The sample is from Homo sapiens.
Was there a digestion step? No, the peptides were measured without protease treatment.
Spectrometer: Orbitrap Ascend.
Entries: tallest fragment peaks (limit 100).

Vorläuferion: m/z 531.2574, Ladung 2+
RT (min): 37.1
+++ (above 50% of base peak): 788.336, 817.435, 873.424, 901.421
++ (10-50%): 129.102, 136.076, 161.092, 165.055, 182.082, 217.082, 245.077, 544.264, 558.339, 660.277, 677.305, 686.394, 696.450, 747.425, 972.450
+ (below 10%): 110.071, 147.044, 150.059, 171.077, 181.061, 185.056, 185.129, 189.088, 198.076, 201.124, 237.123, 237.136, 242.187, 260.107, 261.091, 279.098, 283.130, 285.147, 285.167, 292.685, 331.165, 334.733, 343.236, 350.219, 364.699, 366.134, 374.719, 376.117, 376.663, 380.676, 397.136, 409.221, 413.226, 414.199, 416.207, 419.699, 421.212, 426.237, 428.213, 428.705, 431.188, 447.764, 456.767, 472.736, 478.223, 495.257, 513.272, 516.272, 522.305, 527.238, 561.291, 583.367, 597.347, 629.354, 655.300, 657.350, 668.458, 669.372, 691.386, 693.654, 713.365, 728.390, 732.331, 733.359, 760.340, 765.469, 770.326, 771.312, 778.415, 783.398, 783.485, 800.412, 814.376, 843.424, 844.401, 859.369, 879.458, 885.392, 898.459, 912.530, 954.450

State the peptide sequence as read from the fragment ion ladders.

Neutral precursor mass: 1060.500 Da, from m/z 531.2574 at charge 2+.

y ions in order from the C-terminus, measured from water plus a proton (19.018):
y2 161.092: +142.074 = tentatively A + A
y? 558.339: +397.247 = a gap, left open
y? 686.394: +128.055 = Q
y? 817.435: +131.041 = M
What is left from the last y ion to MH+: 244.07 = a gap that could be D + E, or M(+15.99) + P

Beginning at a proton (1.007), read the b ions from the N-terminus:
b2 245.077: +244.070 = a gap that could be D + E, or M(+15.99) + P
b3 376.117: +131.040 = M
b5 660.277: +284.160 = a gap that could be Q + R
b6 788.336: +128.059 = Q
b7 901.421: +113.085 = L/I
b8 972.450: +71.029 = A
Last b ion to MH+ minus water: 71.05 = A

Across the two ladders, b 660.277 to the complement of y 558.339: 156.10 = R

Combined: [gap 244.070]MQRQLAA. These steps give only the mass of each gap. Read L as L or I.

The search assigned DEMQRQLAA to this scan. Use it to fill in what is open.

The gap of 244.070 is DE, calculated 244.070.
Its calculated mass is 1060.497 Da, and the precursor gives 1060.500.

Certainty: 0.99
Fragment matches:
- 901.421: b7
- 788.336: b6
- 873.424: a7
- 817.435: y7
- 217.082: a2
- 686.394: y6
- 245.077: b2
- 161.092: y2
- 972.450: b8
- 558.339: y5
- 660.277: b5
- 544.264: int(MQRQ)
- 954.450: b8-H2O
- 770.326: b6-H2O
- 261.091: int(EM)
- 760.340: a6
- 771.312: b6-NH3
- 669.372: y6-NH3
- 416.207: int(MQR)
- 285.167: int(QR)
- 376.117: b3
- 800.412: y7-NH3
- 413.226: int(QRQ)
- 409.221: y7^2
- 260.107: int(MQ)
- 185.129: int(LA)
- 478.223: b8-NH3^2